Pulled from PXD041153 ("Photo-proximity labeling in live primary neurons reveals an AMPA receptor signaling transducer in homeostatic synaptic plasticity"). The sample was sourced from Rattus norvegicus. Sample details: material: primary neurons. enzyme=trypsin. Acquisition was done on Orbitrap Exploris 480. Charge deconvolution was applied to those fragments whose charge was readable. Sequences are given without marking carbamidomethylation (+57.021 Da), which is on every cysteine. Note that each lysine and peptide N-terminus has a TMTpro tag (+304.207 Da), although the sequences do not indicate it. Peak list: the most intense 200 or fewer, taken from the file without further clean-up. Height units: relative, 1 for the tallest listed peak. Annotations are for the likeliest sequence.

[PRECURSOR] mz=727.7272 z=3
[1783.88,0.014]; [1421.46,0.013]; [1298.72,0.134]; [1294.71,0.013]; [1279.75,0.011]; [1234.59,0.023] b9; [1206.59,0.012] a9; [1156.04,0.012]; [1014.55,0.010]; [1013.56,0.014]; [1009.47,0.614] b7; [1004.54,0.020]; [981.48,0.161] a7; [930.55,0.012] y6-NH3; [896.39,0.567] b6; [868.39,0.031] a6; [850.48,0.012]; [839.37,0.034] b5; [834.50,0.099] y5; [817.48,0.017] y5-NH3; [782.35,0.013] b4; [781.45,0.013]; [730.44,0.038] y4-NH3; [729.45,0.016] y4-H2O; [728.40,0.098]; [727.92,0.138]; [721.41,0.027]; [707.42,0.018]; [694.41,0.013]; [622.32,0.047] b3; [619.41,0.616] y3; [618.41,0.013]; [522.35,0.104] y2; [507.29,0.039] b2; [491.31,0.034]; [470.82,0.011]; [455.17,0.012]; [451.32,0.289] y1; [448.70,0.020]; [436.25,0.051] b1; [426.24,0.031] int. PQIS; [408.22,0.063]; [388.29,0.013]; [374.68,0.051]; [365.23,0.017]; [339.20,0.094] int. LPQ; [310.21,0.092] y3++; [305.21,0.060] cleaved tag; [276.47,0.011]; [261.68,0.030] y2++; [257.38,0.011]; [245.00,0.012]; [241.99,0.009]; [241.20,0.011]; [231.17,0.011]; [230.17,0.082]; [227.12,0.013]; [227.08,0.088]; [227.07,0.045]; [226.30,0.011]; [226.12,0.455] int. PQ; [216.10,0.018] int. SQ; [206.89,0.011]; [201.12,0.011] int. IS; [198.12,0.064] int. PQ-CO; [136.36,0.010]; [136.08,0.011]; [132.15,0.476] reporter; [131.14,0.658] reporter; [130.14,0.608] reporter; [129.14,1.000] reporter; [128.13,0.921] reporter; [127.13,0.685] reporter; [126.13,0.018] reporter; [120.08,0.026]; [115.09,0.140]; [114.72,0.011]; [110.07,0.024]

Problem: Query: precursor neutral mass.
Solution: The expression (m/z − 1.00728) × 3 evaluates to 2180.160 Da.

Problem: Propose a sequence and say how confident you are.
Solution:
1) MADCGGLPQISQPAK, probability 99%

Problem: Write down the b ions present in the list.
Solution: b1, b2, b3, b4, b5, b6, b7 and b9.

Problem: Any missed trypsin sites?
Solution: There are none.

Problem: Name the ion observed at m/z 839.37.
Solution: m/z 839.37 is due to b5, that is, the first 5 residues (MADCG), charge 1+.